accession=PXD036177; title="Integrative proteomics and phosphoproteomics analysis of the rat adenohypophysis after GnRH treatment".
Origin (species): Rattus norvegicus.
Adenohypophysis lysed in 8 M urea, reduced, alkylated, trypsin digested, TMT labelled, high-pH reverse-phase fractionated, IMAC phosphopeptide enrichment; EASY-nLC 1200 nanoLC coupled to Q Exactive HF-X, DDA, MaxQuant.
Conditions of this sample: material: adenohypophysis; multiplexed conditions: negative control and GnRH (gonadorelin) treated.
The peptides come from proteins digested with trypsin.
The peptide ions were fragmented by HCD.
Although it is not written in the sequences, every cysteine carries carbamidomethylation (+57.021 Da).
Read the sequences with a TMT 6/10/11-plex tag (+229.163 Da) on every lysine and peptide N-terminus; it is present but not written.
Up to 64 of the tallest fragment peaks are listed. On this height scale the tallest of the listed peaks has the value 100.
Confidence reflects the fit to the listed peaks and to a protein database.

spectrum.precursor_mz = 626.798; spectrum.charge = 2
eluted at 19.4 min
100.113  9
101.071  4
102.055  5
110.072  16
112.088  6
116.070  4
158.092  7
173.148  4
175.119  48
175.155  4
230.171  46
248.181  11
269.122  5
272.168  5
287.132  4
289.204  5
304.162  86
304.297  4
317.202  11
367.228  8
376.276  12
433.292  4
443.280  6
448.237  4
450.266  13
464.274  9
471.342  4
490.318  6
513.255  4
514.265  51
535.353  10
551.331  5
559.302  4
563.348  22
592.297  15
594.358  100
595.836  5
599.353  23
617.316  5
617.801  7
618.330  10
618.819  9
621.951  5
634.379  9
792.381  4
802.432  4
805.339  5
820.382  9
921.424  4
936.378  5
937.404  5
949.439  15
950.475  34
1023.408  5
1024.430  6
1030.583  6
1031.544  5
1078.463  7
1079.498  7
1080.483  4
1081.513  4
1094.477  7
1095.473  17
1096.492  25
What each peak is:
102.055: immonium E
112.088: immonium R-NH3
158.092: y1-NH3
175.119: y1
230.171: cleaved tag
287.132: y2-NH3
289.204: a1
304.162: y2
317.202: b1
448.237: b2
592.297: b4
617.801: parent-H2O(2+)
805.339: y7
820.382: b6
936.378: y8
949.439: b7
1078.463: b8
Proposed sequence: SMGSPMEER
Estimated confidence: 99%
Theoretical neutral mass: 1251.5790 Da
Explained intensity: 35%
Cleavages seen: 6 of 8
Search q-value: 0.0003
Source protein: Intraflagellar transport 74 homolog (Chlamydomonas) (Ift74, F7FIM8)
Position in protein: 297-305
Organism: Rattus norvegicus
Measured neutral mass: 1251.581 Da
Order not fixed by the main ion series: G3-S4, P5-M6